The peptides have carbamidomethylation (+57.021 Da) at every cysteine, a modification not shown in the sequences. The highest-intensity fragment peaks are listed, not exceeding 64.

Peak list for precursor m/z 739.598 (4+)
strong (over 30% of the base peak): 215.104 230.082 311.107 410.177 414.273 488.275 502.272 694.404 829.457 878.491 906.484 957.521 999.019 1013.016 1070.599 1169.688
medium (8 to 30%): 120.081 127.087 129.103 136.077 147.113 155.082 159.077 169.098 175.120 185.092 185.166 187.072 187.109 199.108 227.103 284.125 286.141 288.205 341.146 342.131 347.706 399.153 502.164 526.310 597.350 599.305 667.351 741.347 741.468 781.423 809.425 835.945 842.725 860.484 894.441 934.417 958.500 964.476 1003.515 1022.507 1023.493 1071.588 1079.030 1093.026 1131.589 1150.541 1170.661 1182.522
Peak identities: 175.120: y1 | 288.205: y2 | 526.310: y4 | 597.350: y5 | 694.404: y6 | 347.706: y6++ | 809.425: y7 | 906.484: y8 | 502.272: y9++ | 1131.589: y11 | 964.476: y18++ | 1013.016: y19++ | 1093.026: y20++ | 1150.541: y21++ | 842.725: y23+++ | 215.104: b2 | 286.141: b3 | 187.109: a2 | 284.125: internal GPE | 341.146: internal PDAG | 342.131: internal PED | 399.153: internal GPED | 502.164: internal PEDC
Peptide candidates:
1. VDASGPEDCPEEGRLPDAGPPS(fo)PATHLR (highly likely, 85%)
2. something else (less likely, 15%)
Modified residues: formylation on S22
Calculated mass: 2954.3465 Da
Share of listed intensity explained: 42%
Backbone bonds with an ion: 16 of 27
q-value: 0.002
Measured neutral mass: 2954.363 Da
Order not shown by the fragments: V1-D2, S4-G5, P6-E7, E11-D17, A18-G19, T25-H26

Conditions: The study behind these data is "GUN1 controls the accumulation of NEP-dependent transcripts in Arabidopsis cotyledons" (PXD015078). The origin of the sample is Arabidopsis thaliana. Sample details: strain: Col-0; genotype: wild type; material: seedlings (cotyledons); treatment: none (no lincomycin); time: 6 days after sowing; extract: soluble protein fraction. The digestion used trypsin. Acquisition instrument: Q Exactive.